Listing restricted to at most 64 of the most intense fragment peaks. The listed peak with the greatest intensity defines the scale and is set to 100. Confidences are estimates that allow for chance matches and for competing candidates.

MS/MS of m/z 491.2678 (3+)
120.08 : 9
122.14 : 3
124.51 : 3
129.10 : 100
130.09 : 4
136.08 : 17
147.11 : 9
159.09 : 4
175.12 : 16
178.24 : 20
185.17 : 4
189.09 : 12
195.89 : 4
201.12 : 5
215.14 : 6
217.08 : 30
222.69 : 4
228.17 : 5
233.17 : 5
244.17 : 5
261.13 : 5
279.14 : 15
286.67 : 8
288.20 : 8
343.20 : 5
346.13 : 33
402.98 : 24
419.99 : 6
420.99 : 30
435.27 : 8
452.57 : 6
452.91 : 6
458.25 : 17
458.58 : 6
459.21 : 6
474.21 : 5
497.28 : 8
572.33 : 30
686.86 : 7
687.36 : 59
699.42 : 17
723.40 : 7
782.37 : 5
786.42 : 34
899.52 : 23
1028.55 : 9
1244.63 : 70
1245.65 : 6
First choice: VKSEELVDHFIR [0.99]
Modified residues: none
Error: -1.0 ppm
Share of listed intensity explained: 45%
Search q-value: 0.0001
Protein match: tRNA (34-2'-O)-methyltransferase regulator WDR6 (LOC113500277, A0A7E5W840)
Species: Trichoplusia ni
Precursor neutral mass: 1470.782 Da
Peak assignments: Imm-F = 120.08; y1 = 175.12; b2 = 228.17; y4 2+ = 286.67; y2 = 288.20; internal-SEE = 346.13; y3 = 435.27; internal-SEEL = 459.21; y4 = 572.33; y11 2+ = 686.86; y5 = 687.36; y6 = 786.42; y7 = 899.52; y8 = 1028.55; y10 = 1244.63

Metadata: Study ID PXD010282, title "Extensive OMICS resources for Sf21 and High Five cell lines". The study covers Spodoptera frugiperda and Trichoplusia ni. Experimental condition: strain: High Five; material: cells; extract: tryptic peptides, high pH reversed-phase prefractionated; method: MaxQuant Andromeda peak list, HCD FTMS. The peptides result from digestion with trypsin. The software merged each recognised isotope cluster into one peak at charge 1.